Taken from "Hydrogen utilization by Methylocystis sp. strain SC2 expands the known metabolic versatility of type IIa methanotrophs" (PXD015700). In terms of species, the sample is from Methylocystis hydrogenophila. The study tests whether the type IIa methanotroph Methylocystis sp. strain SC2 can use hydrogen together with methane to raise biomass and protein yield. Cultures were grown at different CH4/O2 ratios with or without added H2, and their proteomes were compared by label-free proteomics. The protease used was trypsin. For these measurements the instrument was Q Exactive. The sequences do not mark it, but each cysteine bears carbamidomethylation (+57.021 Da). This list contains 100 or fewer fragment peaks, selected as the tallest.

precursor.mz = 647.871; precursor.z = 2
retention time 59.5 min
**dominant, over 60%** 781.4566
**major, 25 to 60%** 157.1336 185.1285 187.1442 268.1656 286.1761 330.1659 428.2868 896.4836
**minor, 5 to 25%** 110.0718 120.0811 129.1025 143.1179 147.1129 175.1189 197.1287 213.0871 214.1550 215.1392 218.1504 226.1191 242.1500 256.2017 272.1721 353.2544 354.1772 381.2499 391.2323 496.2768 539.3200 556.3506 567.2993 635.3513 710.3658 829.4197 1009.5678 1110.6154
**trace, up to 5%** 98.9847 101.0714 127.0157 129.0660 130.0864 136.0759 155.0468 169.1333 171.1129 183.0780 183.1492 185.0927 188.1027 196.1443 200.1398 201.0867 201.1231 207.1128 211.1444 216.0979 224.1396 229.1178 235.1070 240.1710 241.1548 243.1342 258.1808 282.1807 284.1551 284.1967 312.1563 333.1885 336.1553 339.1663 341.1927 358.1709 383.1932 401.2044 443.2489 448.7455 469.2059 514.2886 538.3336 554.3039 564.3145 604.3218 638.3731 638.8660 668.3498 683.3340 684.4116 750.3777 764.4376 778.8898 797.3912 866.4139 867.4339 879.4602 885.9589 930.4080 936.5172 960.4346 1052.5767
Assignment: ALTLDPQQPLAK
P(correct): 60%
Runners-up: ALTLDPQQPIAK, probability 35%
Leucine and isoleucine cannot be told apart here.
Precursor neutral mass: 1293.727 Da
Ion assignments (top candidate):
* 101.0714 = imm Q
* 129.1025 = y1-H2O
* 130.0864 = y1-NH3
* 147.1129 = y1
* 157.1336 = a2
* 183.1492 = int(PL-CO)
* 185.0927 = int(DP-CO)
* 185.1285 = b2
* 187.1442 = int(LT-CO)
* 197.1287 = int(LT-H2O)
* 200.1398 = y2-H2O
* 201.1231 = y2-NH3
* 211.1444 = int(PL)
* 213.0871 = int(DP)
* 215.1392 = int(LT)
* 218.1504 = y2
* 226.1191 = int(PQ)
* 229.1178 = int(LD)
* 258.1808 = a3
* 268.1656 = b3-H2O
* 282.1807 = int(PLA)
* 286.1761 = b3
* 312.1563 = int(TLD-H2O)
* 330.1659 = int(TLD)
* 354.1772 = int(PQQ)
* 381.2499 = b4-H2O
* 391.2323 = y7++
* 428.2868 = y4
* 443.2489 = int(LTLD)
* 448.7455 = y8++
* 469.2059 = int(DPQQ)
* 496.2768 = b5-H2O
* 514.2886 = b5
* 539.3200 = y5-NH3
* 556.3506 = y5
* 564.3145 = int(PQQPL)
* 635.3513 = int(PQQPLA)
* 638.8660 = precursor-H2O++
* 764.4376 = y7-NH3
* 781.4566 = y7
* 879.4602 = y8-NH3
* 896.4836 = y8
* 1009.5678 = y9
* 1110.6154 = y10